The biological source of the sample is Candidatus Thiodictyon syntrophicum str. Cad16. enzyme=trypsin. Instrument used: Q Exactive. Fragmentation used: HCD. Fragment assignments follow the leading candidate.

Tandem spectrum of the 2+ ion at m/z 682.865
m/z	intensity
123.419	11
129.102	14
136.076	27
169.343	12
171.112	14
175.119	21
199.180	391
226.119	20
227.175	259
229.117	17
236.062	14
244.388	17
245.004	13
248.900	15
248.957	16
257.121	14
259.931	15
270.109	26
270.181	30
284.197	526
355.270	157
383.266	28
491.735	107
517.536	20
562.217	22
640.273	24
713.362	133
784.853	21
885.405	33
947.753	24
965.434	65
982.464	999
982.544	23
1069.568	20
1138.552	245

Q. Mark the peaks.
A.
y8	982.464
b3	284.197
a2	199.180
b2	227.175
y10	1138.552
a4	355.270
y5	713.362
y8^2	491.735
y8-NH3	965.434
y7	885.405
internal IGV	270.181
b4	383.266
immonium Y	136.076
internal PGD	270.109
y1	175.119
internal EV	229.117
internal IG	171.112

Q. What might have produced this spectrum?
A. IIGVPGDEVFYR - 0.99

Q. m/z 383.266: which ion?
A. m/z 383.266 is labelled b4, which refers to the first 4 residues (IIGV), charge 1+.

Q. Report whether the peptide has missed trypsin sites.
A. No.

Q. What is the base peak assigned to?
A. m/z 982.464, ion y8, the last 8 residues (PGDEVFYR), charge 1+.

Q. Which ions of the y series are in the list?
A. y1, y5, y7, y8 and y10.